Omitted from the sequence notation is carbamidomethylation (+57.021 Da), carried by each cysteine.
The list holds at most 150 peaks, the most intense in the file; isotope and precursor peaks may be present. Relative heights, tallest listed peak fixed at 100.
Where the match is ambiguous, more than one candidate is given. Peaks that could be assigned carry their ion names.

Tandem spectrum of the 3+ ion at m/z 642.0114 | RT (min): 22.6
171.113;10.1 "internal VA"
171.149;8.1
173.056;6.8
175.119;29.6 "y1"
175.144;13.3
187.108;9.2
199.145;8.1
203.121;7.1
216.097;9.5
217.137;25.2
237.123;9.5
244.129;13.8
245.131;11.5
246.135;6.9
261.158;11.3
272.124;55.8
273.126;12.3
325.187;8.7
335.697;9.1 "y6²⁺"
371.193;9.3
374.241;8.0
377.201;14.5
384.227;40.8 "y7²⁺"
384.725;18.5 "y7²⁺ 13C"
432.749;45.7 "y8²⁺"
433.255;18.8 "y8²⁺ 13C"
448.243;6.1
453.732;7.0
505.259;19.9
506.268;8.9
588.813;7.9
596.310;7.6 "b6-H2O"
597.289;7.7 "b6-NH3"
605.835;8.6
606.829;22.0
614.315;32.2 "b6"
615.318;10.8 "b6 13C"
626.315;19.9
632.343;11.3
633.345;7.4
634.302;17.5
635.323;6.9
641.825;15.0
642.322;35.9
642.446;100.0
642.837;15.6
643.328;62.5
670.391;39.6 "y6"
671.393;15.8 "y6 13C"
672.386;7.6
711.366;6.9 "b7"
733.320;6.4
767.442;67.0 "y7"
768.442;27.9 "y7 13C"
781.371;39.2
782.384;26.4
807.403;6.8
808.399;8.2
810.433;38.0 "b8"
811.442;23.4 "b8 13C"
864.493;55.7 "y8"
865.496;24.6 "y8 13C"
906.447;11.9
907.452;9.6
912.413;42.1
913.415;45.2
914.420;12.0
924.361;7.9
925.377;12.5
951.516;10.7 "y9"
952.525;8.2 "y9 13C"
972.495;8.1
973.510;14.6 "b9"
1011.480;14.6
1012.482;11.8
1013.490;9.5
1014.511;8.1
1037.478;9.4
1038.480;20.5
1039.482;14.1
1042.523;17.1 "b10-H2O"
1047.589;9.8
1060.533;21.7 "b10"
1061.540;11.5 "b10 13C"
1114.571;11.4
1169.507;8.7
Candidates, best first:
1. KLEEGGPVYSPPPEVAVR (90%)
PTMs: none; Bond coverage: 8 of 17; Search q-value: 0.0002; Measured neutral mass: 1923.012 Da; Residues whose order the peaks leave open: K1-G6, P13-V17

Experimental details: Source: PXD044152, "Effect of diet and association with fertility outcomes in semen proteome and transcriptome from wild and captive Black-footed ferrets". The sample material stems from Mustela nigripes. enzyme=trypsin.